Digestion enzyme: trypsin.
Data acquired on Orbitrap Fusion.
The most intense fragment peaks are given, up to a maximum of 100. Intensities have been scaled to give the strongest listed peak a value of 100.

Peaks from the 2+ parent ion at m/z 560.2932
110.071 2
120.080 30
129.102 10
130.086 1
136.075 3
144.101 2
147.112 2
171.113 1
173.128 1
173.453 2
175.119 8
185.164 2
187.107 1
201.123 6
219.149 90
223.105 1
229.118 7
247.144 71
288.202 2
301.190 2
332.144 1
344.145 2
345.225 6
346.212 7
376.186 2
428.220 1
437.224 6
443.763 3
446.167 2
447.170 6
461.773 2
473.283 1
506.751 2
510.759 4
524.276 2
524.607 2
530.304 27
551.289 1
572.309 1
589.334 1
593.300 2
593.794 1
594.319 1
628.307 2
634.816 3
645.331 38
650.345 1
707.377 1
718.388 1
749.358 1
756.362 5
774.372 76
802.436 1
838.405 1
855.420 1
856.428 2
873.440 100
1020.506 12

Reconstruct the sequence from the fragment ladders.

The precursor appears at m/z 560.2932 with charge 2+; its neutral mass is 1118.572 Da.

Stepping through the y ions from the C-terminus, beginning from water plus a proton (19.018):
y1 175.119: +156.101 = R
y2 288.202: +113.083 = L/I
y3 345.225: +57.023 = G
y4 473.283: +128.058 = Q
y5 530.304: +57.021 = G
y6 645.331: +115.027 = D
y7 774.372: +129.041 = E
y8 873.440: +99.068 = V
y9 1020.506: +147.066 = F
Going from the last y ion to the whole peptide (MH+): 99.07 = V

Reading from the N-terminal end, the b series starts at a proton (1.007):
b2 247.144: +246.137 = a gap that may be F + V (this step gives no order)
b3 346.212: +99.068 = V

The matched peptide is VFVEDGQGIR, calculated mass 1118.572 Da. Caveat: nothing in these steps tells L from I.

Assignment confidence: 99%
Fragment matches:
Imm-F 120.080
int GI 171.113
y1 175.119
int VE-CO 201.123
a2 219.149
int VE 229.118
b2 247.144
y2 288.202
int VED 344.145
y3 345.225
b3 346.212
int FVE 376.186
y8-H2O 2+ 428.220
y8 2+ 437.224
y4 473.283
y9 2+ 510.759
y5 530.304
precursor-H2O 2+ 551.289
y6-NH3 628.307
y6 645.331
y7-H2O 756.362
y7 774.372
y8 873.440
y9 1020.506